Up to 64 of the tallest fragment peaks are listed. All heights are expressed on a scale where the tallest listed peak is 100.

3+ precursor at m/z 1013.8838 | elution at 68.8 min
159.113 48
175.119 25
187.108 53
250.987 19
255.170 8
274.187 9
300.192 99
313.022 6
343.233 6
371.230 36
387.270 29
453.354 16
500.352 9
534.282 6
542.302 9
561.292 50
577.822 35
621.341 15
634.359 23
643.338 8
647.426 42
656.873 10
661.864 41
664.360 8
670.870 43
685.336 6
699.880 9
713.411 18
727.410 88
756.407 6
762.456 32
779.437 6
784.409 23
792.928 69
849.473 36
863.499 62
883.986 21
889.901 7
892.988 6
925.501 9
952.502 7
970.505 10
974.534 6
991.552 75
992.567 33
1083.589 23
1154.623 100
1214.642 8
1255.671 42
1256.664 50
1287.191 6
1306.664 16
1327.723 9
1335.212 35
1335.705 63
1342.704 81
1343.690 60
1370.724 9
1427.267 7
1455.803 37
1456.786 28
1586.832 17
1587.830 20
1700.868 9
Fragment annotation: 175.119: y(1)+; 274.187: y(2)+; 387.270: y(3)+; 500.352: y(4)+; 647.426: y(5)+; 762.456: y(6)+; 863.499: y(7)+; 991.552: y(8)+; 1255.671: y(10)+; 1342.704: y(11)+; 1455.803: y(12)+; 1586.832: y(13)+; 1335.212: y(23)++; 1370.724: y(24)++; 1427.267: y(25)++; 187.108: b(2)+; 300.192: b(3)+; 371.230: b(4)+; 1154.623: b(11)+; 577.822: b(11)++; 621.341: b(12)++; 670.870: b(13)++; 727.410: b(14)++; 792.928: b(15)++; 849.473: b(16)++; 892.988: b(17)++; 974.534: y(8)-NH3+; 661.864: b(13)-H2O++; 883.986: b(17)-H2O++; 159.113: a(2)+; 343.233: a(4)+; 1256.664: y(10)+ M+1; 1335.705: y(23)++ M+1; 1587.830: y(13)+ M+1
Top candidate: SVIAPLAEHHVSVLMLSTYQTDFILVR (confidence 99%)
Modified residues: none; Precursor error: +1.1 ppm; Matched intensity: 75%; Species: Homo sapiens; Residues the ladder does not order: S1-V2, P5-V11, T18-Y19

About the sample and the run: The biological source of the sample is Homo sapiens. Protease used: trypsin. Fragmentation was carried out by HCD.